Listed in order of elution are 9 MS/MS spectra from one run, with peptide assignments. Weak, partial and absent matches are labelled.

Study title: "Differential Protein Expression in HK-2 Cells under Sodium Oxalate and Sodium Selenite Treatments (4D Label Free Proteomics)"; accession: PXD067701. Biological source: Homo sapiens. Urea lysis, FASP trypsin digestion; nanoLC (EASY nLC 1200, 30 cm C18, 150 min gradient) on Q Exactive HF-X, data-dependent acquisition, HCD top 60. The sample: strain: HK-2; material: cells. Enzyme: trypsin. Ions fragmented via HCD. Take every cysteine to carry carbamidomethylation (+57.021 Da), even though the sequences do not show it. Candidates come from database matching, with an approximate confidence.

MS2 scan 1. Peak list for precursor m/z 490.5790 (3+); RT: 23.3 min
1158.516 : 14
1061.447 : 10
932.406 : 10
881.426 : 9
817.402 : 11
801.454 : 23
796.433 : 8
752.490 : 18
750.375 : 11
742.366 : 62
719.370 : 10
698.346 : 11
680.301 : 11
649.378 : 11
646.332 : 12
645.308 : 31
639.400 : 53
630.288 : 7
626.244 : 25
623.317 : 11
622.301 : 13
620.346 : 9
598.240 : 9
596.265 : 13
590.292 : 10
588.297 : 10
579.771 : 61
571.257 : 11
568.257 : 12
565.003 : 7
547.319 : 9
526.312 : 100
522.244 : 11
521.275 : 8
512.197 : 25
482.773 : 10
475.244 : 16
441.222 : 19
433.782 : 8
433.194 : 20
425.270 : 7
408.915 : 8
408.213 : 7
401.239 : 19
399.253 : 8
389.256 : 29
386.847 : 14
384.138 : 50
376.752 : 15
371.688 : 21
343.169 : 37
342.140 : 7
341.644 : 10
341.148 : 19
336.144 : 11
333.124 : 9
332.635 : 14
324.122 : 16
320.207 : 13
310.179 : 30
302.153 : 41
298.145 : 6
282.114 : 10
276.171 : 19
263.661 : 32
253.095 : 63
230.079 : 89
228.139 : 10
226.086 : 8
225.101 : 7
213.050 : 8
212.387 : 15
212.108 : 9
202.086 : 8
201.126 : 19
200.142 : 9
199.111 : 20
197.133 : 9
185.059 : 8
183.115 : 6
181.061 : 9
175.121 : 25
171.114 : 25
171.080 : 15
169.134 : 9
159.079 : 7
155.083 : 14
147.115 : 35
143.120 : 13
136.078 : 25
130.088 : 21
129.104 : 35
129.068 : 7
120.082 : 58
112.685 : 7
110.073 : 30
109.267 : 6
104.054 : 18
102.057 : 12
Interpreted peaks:
y1 +R 175.121
y3 +HY 475.244
y6 +NLD 817.402
y7 +D 932.406
y8 +E 1061.447
y9 +P 1158.516
y9++ 579.771
y9+++ 386.847
y10++ +T 630.288
y5-H2O++ 343.169
y9-NH3++ 571.257
imm. E 102.057
imm. H 110.073
imm. Y 136.078
First choice: LPTPEDNLDHYR [0.75]

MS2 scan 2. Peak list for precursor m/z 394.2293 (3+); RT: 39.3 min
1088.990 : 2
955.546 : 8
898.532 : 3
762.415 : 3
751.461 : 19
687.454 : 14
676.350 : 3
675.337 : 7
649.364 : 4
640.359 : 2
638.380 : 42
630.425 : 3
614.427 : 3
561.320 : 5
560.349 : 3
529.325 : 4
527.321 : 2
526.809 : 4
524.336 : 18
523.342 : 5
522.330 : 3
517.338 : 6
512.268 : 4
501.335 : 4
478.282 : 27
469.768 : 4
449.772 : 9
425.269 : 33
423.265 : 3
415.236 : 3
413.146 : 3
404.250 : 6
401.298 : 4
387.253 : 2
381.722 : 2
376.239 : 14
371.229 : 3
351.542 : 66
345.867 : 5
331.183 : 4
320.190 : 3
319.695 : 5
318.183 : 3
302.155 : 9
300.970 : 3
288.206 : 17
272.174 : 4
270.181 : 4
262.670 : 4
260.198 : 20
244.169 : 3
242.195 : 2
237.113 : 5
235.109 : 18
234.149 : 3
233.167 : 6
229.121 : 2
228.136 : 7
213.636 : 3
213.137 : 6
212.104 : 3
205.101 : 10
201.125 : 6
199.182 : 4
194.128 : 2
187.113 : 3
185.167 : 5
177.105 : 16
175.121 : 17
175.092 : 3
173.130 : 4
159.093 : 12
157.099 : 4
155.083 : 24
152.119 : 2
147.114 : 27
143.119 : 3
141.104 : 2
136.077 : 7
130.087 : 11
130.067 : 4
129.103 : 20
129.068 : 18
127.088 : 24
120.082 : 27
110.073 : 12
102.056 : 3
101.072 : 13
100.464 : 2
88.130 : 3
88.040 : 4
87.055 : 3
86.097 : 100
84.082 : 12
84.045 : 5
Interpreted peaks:
y1 +R 175.121
y2 +L 288.206
y3 +H 425.269
y3++ 213.137
y4 +V 524.336
y4++ 262.670
y5 +N 638.380
y5++ 319.695
y6 +I 751.461
y6++ 376.239
y7 +F 898.532
y7++ 449.772
y8 +G 955.546
y8++ 478.282
y9++ +P 526.809
y9+++ 351.542
b2 +AG 129.068
y8-NH3++ 469.768
a2 101.072
internal-GP-CO 127.088
internal-GP 155.083
internal-GF-CO 177.105
internal-GF 205.101
internal-GPG 212.104
internal-IN 228.136
internal-PGF 302.155
internal-GFI 318.183
internal-PGFI 415.236
imm. L/I 86.097
imm. N 87.055
imm. H 110.073
imm. F 120.082
First choice: AGPGFINVHLR [0.99]
Chemical formula: C54H85N17O13 | Error: +12.5 ppm | Share of listed intensity explained: 63% | Bond coverage: 9 of 10 | Order not fixed by the main ion series: A1-G2

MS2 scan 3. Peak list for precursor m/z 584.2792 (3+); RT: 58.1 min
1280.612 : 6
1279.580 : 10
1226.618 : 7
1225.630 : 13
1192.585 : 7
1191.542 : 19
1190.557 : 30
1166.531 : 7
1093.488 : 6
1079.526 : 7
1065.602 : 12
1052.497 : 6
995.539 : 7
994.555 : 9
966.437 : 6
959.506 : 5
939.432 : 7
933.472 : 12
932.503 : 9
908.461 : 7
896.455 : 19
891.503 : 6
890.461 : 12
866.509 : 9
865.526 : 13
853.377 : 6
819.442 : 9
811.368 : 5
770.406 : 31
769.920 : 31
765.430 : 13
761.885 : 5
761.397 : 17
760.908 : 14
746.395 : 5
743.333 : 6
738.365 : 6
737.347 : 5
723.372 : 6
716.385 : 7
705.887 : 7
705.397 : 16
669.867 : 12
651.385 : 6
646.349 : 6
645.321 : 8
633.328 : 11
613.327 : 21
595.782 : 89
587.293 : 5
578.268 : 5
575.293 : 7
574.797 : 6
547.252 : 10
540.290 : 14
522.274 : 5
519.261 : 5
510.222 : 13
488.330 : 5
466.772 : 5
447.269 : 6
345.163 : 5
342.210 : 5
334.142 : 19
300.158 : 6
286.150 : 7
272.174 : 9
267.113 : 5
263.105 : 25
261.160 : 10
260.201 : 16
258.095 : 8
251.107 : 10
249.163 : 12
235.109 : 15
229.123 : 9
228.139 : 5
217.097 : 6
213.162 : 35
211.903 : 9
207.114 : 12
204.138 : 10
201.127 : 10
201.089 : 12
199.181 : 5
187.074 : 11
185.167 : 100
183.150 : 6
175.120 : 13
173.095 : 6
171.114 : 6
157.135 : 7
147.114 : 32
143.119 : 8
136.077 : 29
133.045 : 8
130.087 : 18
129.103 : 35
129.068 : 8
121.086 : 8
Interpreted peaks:
y1 +K 147.114
y2 +G 204.138
y3 +G 261.160
y5 +SV 447.269
y7 +HW 770.406
y8 +Y 933.472
y9 +C 1093.488
y9++ 547.252
y10 +P 1190.557
y10++ 595.782
y11++ +V 645.321
b2 +GA 129.068
y1-H2O 129.103
y1-NH3 130.087
prec-H2O+++ 578.268
internal-AFD 334.142
imm. C(cam) 133.045
imm. Y 136.077
First choice: GAFDAVPCYHWSVGGK [0.99]
Chemical formula: C80H111N21O22S | Error: +12.8 ppm | Share of listed intensity explained: 30% | Bond coverage: 10 of 15 | Order not fixed by the main ion series: G1-A2, F3-A5, H10-W11, S12-V13

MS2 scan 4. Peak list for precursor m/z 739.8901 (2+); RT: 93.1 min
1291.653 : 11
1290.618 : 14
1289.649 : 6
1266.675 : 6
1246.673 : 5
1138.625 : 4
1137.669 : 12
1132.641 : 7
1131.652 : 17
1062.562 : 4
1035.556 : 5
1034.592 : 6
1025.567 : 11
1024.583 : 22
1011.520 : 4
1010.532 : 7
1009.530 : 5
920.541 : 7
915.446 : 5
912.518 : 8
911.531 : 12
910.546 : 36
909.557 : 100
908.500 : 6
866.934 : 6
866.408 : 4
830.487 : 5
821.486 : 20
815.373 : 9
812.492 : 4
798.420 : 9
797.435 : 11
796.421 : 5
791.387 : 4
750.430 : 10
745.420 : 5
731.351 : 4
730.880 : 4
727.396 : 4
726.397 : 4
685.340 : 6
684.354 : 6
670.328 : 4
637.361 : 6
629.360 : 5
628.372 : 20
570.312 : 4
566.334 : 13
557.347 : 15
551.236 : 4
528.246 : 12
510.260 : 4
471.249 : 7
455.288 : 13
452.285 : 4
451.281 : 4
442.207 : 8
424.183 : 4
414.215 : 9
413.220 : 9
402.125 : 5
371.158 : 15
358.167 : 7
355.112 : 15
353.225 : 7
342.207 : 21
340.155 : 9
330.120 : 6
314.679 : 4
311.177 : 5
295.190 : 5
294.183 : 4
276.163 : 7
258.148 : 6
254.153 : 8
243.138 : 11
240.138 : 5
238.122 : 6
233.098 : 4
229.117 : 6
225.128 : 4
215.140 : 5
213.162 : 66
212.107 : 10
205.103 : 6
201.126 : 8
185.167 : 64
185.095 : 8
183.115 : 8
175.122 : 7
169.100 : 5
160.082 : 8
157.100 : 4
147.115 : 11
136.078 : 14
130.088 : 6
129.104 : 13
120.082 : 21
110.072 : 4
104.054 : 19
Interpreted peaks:
y1 +K 147.115
y2 +E 276.163
y5 +TFL 637.361
y6 +L 750.430
y7 +A 821.486
y8 +V 920.541
y9 +N 1034.592
y10 +P 1131.652
y10++ 566.334
y11 +D 1246.673
b2 +MT 233.098
y1-H2O 129.104
y1-NH3 130.088
y2-H2O 258.148
b3-H2O 330.120
a2 205.103
prec-H2O++ 730.880
imm. M 104.054
imm. F 120.082
First choice: MTDPNVALTFLEK [0.95]
Chemical formula: C66H107N15O21S | Error: +11.5 ppm | Share of listed intensity explained: 18% | Bond coverage: 9 of 12 | Order not fixed by the main ion series: M1-T2, T9-L11

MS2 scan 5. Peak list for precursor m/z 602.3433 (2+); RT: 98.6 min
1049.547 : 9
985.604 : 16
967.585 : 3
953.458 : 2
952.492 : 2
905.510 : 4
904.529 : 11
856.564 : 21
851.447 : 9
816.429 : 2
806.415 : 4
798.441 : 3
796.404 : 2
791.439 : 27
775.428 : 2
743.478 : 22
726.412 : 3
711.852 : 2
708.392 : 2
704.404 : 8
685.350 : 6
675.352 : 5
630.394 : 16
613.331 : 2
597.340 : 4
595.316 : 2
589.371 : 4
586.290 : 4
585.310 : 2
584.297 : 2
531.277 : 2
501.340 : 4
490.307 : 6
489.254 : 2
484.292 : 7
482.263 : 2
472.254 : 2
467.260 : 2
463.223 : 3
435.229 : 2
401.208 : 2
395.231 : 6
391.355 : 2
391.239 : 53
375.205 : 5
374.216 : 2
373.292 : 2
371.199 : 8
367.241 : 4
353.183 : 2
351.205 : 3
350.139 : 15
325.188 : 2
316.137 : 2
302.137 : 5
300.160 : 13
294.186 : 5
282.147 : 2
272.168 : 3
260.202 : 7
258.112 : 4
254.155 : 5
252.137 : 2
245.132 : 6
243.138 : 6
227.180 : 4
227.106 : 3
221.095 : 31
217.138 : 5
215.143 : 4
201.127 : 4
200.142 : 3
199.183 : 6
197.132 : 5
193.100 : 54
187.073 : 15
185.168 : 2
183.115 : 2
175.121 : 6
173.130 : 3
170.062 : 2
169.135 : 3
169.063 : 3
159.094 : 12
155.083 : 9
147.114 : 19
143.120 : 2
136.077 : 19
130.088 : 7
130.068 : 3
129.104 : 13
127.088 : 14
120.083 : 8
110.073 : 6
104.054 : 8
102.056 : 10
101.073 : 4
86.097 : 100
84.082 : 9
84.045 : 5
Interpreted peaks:
y1 +K 147.114
y2 +F 294.186
y3 +P 391.239
y4 +V 490.307
y5 +V 589.371
y6 +D 704.404
y7 +S 791.439
y8 +L 904.529
b2 +EG 187.073
b3 +L 300.160
y1-H2O 129.104
y1-NH3 130.088
y3-NH3 374.216
b2-H2O 169.063
b3-H2O 282.147
b4-H2O 395.231
b5-H2O 482.263
a1 102.056
internal-SDV 302.137
internal-SDVV 401.208
imm. E-H2O 84.045
imm. K-NH3 84.082
imm. L/I 86.097
imm. F 120.083
First choice: EGLLSDVVPFK [0.99]
Chemical formula: C56H90N12O17 | Error: +14.4 ppm | Share of listed intensity explained: 42% | Bond coverage: 9 of 10 | Order not fixed by the main ion series: E1-G2

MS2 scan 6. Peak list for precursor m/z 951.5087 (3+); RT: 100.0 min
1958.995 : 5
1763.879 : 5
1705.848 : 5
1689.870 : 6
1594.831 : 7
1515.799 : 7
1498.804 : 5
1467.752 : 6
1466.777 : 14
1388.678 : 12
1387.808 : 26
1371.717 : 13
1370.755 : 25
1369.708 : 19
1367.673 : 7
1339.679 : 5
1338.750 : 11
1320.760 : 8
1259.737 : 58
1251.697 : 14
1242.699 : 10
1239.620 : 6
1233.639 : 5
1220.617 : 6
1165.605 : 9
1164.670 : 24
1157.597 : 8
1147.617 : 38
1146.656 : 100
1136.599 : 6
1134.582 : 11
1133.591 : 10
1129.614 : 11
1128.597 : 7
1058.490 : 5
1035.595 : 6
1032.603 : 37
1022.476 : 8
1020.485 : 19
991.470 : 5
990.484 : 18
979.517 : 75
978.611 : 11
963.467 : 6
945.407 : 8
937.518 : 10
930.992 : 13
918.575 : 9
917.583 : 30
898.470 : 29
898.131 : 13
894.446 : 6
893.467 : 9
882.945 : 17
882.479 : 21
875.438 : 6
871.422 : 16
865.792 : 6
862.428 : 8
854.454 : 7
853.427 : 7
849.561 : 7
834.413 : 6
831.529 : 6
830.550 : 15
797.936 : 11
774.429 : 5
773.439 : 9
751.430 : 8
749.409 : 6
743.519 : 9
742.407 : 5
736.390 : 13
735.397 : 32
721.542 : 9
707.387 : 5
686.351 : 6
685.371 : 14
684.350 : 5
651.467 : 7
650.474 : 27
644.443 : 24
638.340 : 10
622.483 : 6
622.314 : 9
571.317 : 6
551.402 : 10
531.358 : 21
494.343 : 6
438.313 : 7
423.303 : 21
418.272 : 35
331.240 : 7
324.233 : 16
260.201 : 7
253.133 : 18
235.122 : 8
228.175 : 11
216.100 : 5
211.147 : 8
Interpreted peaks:
y9 898.470
b10 945.407
b23++ 1134.582
b27++ 1339.679
First choice: LATETGEGEGEPLSRLSARGAQGALPER [0.25]; GDPGRPGKPGPRGPPGEPGPPGPRGPPGEK via the M+1 peak [0.20]

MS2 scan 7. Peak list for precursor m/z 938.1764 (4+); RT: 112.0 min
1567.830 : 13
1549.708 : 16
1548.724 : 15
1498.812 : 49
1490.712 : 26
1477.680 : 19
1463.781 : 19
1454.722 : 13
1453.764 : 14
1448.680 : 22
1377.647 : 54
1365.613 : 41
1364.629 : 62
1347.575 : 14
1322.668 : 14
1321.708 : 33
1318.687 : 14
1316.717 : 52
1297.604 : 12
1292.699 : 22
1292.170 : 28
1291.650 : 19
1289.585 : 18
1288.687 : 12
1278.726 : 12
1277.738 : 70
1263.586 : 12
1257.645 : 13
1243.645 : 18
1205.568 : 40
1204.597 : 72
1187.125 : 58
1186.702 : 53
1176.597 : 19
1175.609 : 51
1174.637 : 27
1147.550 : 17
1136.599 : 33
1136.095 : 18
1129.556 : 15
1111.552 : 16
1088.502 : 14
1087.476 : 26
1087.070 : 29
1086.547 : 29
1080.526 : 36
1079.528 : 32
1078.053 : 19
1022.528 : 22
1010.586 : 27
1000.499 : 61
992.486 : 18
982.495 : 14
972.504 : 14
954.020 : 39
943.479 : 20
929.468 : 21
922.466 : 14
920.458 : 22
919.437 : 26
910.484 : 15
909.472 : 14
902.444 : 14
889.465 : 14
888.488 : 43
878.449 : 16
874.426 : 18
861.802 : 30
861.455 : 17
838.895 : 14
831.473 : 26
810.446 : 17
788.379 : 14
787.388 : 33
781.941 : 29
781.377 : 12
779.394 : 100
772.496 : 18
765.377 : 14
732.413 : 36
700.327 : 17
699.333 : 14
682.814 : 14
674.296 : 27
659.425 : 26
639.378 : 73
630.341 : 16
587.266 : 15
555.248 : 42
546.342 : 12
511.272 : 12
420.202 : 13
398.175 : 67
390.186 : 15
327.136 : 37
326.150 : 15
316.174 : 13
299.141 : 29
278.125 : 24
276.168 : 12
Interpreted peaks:
y3 +MNR 420.202
y6 +PYV 779.394
y7 +V 878.449
y8 +N 992.486
y9 +S 1079.528
y11 +SM 1297.604
b3 +AIM 316.174
b6-H2O 587.266
b21-H2O++ 1087.476
y9 isotope 1080.526
First choice: AIMMASQSLM[Oxidation]CGHQDVMVAGGMESMSNVPYVMNR via the M+1 peak [0.30]; AIMMASQSLMCGHQDVMVAGGM[Oxidation]ESMSNVPYVMNR via the M+1 peak [0.15]; AIMMASQSLMCGHQDVM[Oxidation]VAGGMESMSNVPYVMNR via the M+1 peak [0.15]

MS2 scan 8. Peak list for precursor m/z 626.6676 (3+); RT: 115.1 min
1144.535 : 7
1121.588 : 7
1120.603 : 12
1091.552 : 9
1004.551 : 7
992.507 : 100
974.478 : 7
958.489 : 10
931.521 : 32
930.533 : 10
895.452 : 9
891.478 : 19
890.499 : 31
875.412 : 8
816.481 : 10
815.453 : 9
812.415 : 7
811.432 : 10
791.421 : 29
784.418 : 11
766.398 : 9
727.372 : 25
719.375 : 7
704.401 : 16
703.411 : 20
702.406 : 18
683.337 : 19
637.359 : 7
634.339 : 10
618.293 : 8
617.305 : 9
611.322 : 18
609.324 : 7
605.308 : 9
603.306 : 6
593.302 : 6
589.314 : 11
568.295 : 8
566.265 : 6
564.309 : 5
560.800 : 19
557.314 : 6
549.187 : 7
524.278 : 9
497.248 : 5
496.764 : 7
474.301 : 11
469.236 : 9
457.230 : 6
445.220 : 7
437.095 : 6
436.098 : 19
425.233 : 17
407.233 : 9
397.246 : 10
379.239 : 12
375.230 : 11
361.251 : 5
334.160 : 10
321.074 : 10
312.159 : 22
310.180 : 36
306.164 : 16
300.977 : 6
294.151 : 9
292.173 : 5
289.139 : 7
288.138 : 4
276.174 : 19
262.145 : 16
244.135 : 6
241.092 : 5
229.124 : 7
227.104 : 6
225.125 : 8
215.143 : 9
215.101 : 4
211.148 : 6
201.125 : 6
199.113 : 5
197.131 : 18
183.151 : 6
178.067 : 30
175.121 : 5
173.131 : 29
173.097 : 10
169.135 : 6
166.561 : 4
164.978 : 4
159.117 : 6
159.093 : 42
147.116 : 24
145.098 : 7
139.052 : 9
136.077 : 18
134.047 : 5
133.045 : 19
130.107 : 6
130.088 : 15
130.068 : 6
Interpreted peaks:
y1 +K 147.116
y2 +Y 310.180
y4 +VD 524.278
y5 +L 637.359
y6 +E 766.398
y7 +E 895.452
y8 +P 992.507
y8++ 496.764
y9 +K 1120.603
y9++ 560.800
y10++ +F 634.339
y11++ +W 727.372
b3 +EIS[Dehydrated] 312.159
b4 +L 425.233
b5 +W 611.322
y1-NH3 130.088
y8-H2O 974.478
b2-H2O 225.125
b3-H2O 294.151
b4-H2O 407.233
b5-H2O 593.302
a2 215.143
a4 397.246
internal-PEEL 469.236
internal-PEELVD 683.337
imm. Y 136.077
imm. W 159.093
First choice: EIS[Dehydrated]LWFKPEELVDYK [0.55]; E[Dehydrated]ISLWFKPEELVDYK [0.35]

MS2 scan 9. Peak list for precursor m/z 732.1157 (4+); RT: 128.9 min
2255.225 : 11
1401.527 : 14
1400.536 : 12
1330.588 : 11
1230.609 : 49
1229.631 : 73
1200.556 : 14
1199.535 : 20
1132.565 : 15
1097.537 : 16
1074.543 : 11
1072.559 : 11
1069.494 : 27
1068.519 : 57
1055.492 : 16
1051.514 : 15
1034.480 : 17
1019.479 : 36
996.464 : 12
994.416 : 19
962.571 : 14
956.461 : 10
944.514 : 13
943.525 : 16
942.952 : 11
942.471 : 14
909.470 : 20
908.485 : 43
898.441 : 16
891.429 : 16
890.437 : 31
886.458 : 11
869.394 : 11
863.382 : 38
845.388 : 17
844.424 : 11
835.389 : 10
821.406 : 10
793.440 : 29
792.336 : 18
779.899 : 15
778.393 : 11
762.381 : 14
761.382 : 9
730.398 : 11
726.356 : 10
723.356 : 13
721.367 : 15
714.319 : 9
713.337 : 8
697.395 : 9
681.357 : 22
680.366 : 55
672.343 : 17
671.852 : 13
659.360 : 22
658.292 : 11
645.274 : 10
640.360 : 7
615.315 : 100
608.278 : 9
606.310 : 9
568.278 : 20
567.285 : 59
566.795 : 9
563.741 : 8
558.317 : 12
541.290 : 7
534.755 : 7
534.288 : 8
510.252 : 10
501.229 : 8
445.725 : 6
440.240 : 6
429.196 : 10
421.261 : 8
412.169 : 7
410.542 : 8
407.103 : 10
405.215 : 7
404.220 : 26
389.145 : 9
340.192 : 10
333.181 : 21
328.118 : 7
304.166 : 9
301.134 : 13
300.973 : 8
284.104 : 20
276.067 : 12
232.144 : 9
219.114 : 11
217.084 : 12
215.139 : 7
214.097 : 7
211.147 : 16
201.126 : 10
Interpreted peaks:
y3 +FVR 421.261
y4 +H 558.317
y5 +T 659.360
y6 +A 730.398
y7 +C 890.437
y7++ 445.725
y8 +E 1019.479
y9 +L 1132.565
y9++ 566.795
y10 +P 1229.631
y10++ 615.315
y10+++ 410.542
y11++ +L 671.852
y13++ +SE 779.899
y14++ +E 844.424
b2 +WN 301.134
b3 +Q 429.196
b6 +VLH 778.393
b8 +WS 1051.514
b20+++ 835.389
y4-NH3 541.290
y8-H2O++ 501.229
y10-H2O++ 606.310
b2-NH3 284.104
b3-NH3 412.169
b4-H2O 510.252
b6-NH3 761.382
b8-NH3 1034.480
b6-NH3 isotope 762.381
First choice: WNQVLHWSWESELPLECATHFVR via the M+1 peak [0.99]
Chemical formula: C135H190N36O36S | Share of listed intensity explained: 33% | Bond coverage: 15 of 22 | Order not fixed by the main ion series: W1-N2, V4-H6, W7-S8, S11-E12, F21-R23